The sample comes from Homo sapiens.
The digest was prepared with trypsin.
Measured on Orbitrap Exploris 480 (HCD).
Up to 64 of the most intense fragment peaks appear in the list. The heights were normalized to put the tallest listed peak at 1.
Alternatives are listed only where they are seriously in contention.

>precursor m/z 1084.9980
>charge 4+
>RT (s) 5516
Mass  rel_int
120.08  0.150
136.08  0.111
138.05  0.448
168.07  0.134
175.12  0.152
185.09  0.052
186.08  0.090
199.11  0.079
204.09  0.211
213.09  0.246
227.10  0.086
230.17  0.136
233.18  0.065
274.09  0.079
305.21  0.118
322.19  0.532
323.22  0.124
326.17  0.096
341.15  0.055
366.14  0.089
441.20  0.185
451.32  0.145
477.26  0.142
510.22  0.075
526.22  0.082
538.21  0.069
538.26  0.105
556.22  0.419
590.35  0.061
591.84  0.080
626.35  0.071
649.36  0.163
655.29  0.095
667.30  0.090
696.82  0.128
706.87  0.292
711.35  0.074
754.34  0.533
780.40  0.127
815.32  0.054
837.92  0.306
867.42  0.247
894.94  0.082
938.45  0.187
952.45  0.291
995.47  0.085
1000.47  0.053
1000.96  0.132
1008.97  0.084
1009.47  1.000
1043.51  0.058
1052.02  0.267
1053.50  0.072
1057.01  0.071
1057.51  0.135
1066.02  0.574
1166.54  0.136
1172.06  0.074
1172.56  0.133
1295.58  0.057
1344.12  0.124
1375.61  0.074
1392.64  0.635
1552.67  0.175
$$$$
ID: (tmtpro)-GDIC(cam)K(tmtpro)DDFDNDNIPDIDDVC(cam)PENNAISETDFR 99%
Mods: a TMTpro tag on the N-terminus, carbamidomethylation on C4, a TMTpro tag on K5 and carbamidomethylation on C20
Calculated mass: 4335.9669 Da
Error: -0.9 ppm
Share of listed intensity explained: 76%
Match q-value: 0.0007
Protein match: Thrombospondin-2 (THBS2, P35442)
Location: 929-960
Residues whose order the peaks leave open: G1-D2, C4-K5, P14-D15, I16-V19, T29-D30
What each peak is: 120.08 -> immonium F, 175.12 -> y1, 185.09 -> int. PD-CO, 199.11 -> int. PE-CO, 213.09 -> int. PD, 227.10 -> int. PE, 305.21 -> intact tag, 322.19 -> y2, 326.17 -> int. IPD, 341.15 -> int. PEN, 441.20 -> int. PDID, 477.26 -> b2, 526.22 -> int. PENNA, 538.26 -> y4, 556.22 -> int. PDIDD, 590.35 -> b3, 591.84 -> b5^2+, 649.36 -> b6^2+, 655.29 -> int. PDIDDV, 667.30 -> y5, 696.82 -> y12^2+, 706.87 -> b7^2+, 754.34 -> y6, 780.40 -> b8^2+, 837.92 -> b9^2+, 867.42 -> y7, 894.94 -> b10^2+, 938.45 -> y8, 952.45 -> b11^2+, 1000.47 -> b12-H2O^2+, 1000.96 -> b12-NH3^2+, 1009.47 -> b12^2+, 1057.01 -> b13-H2O^2+, 1057.51 -> b13-NH3^2+, 1066.02 -> b13^2+, 1166.54 -> y10, 1172.06 -> b15^2+, 1172.56 -> b15^2+ M+1, 1295.58 -> y11, 1375.61 -> y12-NH3, 1392.64 -> y12, 1552.67 -> y13